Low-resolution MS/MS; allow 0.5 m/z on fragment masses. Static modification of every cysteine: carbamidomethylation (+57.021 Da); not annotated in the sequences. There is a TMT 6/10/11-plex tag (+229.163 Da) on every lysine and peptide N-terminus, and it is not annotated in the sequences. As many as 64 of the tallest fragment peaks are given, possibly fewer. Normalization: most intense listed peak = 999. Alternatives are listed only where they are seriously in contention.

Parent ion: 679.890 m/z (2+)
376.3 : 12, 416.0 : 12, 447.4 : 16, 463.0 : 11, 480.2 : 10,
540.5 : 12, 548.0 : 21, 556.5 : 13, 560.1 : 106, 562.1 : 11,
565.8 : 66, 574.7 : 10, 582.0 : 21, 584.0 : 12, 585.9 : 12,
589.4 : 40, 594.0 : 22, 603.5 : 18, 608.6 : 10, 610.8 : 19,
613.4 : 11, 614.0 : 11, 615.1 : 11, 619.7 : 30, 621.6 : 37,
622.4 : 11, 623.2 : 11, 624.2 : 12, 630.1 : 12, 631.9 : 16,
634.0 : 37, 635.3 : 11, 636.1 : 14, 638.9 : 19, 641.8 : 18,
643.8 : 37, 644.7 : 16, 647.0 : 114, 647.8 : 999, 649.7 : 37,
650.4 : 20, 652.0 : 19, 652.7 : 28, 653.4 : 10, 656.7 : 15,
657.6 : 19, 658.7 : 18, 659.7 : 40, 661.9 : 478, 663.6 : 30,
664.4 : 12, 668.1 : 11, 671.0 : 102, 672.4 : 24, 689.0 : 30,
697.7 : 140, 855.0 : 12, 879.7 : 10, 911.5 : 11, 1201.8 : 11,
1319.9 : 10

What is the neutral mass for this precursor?
1357.765 Da, from (m/z − 1.00728) × 2.

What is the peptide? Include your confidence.
SYAM[+15.9949]TLAK
Confidence: 90%
Competing matches: none close

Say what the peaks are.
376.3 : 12 [?], 416.0 : 12 [?], 447.4 : 16 [?], 463.0 : 11 [?], 480.2 : 10 [?],
540.5 : 12 [?], 548.0 : 21 [?], 556.5 : 13 [?], 560.1 : 106 [y3], 562.1 : 11 [?],
565.8 : 66 [?], 574.7 : 10 [?], 582.0 : 21 [?], 584.0 : 12 [?], 585.9 : 12 [?],
589.4 : 40 [?], 594.0 : 22 [?], 603.5 : 18 [?], 608.6 : 10 [?], 610.8 : 19 [?],
613.4 : 11 [?], 614.0 : 11 [?], 615.1 : 11 [?], 619.7 : 30 [?], 621.6 : 37 [?],
622.4 : 11 [?], 623.2 : 11 [?], 624.2 : 12 [?], 630.1 : 12 [?], 631.9 : 16 [?],
634.0 : 37 [?], 635.3 : 11 [?], 636.1 : 14 [?], 638.9 : 19 [?], 641.8 : 18 [?],
643.8 : 37 [?], 644.7 : 16 [?], 647.0 : 114 [?], 647.8 : 999 [?], 649.7 : 37 [?],
650.4 : 20 [?], 652.0 : 19 [?], 652.7 : 28 [?], 653.4 : 10 [?], 656.7 : 15 [?],
657.6 : 19 [?], 658.7 : 18 [?], 659.7 : 40 [?], 661.9 : 478 [y4], 663.6 : 30 [?],
664.4 : 12 [?], 668.1 : 11 [?], 671.0 : 102 [parent-H2O++], 672.4 : 24 [?], 689.0 : 30 [?],
697.7 : 140 [?], 855.0 : 12 [?], 879.7 : 10 [?], 911.5 : 11 [?], 1201.8 : 11 [?],
1319.9 : 10 [?]

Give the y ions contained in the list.
y3 and y4.

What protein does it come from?
General transcription and DNA repair factor IIH helicase subunit XPD/RAD3 (RAD3, P06839), residues 482 to 489.